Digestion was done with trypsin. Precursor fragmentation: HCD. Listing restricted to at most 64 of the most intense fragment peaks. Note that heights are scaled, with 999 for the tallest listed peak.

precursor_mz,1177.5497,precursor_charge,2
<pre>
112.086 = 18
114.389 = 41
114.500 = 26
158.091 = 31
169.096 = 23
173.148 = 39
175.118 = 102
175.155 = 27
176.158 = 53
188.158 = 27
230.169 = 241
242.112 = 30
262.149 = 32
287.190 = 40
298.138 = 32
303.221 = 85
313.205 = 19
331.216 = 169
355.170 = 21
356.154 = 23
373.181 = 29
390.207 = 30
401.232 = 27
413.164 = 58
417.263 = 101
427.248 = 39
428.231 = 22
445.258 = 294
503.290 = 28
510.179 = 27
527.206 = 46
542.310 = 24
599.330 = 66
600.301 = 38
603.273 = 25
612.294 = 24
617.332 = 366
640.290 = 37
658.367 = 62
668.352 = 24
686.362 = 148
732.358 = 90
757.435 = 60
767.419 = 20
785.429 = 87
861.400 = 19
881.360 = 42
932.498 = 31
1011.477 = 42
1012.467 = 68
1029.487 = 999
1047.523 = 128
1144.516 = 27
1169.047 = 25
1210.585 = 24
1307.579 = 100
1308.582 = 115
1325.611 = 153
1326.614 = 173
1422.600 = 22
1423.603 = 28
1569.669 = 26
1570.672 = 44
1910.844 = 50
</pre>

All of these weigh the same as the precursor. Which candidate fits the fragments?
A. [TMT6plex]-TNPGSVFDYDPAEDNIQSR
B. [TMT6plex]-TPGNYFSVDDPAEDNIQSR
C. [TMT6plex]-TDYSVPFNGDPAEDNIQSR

[TMT6plex]-TNPGSVFDYDPAEDNIQSR, candidate A. b and y ions matched: 22 for A, 14 for B and 13 for C.

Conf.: 0.99
Fragment assignments: 112.086: imm. R-NH3, 158.091: y1-NH3, 169.096: int(PA), 175.118: y1, 230.169: intact tag, 242.112: int(PGS), 262.149: y2, 298.138: int(PAE), 303.221: a1, 331.216: b1, 356.154: int(NPGS), 373.181: y3-NH3, 390.207: y3, 413.164: int(DPAE), 417.263: a2, 427.248: b2-H2O, 428.231: b2-NH3, 445.258: b2, 503.290: y4, 527.206: int(PAEDN), 542.310: b3, 599.330: b4, 600.301: y5-NH3, 603.273: int(PGSVFD), 617.332: y5, 640.290: int(PAEDNI), 658.367: a5, 668.352: b5-H2O, 686.362: b5, 732.358: y6, 757.435: a6, 767.419: b6-H2O, 785.429: b6, 861.400: y7, 932.498: b7, 1011.477: y9-H2O, 1012.467: y9-NH3, 1029.487: y9, 1047.523: b8, 1144.516: y10, 1169.047: p-NH3²⁺, 1210.585: b9, 1307.579: y11, 1308.582: b10-NH3, 1325.611: b10, 1326.614: b10 iso1, 1422.600: y12, 1423.603: y12 iso1, 1569.669: y13, 1570.672: y13 iso1